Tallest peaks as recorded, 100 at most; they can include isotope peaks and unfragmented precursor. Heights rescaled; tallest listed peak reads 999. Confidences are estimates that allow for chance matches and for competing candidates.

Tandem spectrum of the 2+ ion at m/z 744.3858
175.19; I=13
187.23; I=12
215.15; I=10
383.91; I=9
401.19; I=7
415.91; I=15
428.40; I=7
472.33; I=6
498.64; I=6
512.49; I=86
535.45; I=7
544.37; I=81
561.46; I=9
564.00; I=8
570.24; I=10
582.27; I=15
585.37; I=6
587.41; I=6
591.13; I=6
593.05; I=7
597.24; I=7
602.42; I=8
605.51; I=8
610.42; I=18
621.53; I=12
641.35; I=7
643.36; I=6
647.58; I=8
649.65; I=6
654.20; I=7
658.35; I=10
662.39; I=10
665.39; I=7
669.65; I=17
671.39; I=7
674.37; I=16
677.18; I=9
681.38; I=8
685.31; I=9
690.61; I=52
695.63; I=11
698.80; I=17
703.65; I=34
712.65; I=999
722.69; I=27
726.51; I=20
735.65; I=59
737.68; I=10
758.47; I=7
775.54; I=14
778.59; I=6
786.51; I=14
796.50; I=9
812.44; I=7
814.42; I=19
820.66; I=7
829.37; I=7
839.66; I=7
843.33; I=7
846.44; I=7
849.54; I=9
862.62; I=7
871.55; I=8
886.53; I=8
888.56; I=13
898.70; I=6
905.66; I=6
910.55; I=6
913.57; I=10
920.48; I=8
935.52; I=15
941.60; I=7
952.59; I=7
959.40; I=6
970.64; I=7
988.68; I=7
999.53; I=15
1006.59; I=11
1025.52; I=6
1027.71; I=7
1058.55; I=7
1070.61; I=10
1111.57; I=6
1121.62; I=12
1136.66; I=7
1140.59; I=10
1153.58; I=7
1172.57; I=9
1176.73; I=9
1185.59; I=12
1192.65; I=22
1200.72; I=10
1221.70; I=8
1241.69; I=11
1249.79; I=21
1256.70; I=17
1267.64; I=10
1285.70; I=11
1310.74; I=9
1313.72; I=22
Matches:
1. TLADAGERPM[Oxidation]AALR: 0.90
PTMs: oxidation on M10; Formula: C61H106N20O21S; Precursor neutral mass: 1486.757 Da
Ions assigned: y10²⁺ = 544.37; precursor-H2O²⁺ = 735.65; b13 = 1313.72

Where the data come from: The sample: run type: fraction series; organism: Candidatus Nanohaloarchaeum antarcticus with Halorubrum lacusprofundi (enrichment co-culture); material: cells (whole cell protein extract); extract: SDS-PAGE gel slice, in-gel trypsin digest; fraction: gel slice below 52 kDa. Protease for the digest: trypsin. Instrument = Orbitrap Fusion Lumos. Expect fragment mass errors of up to 0.5 m/z.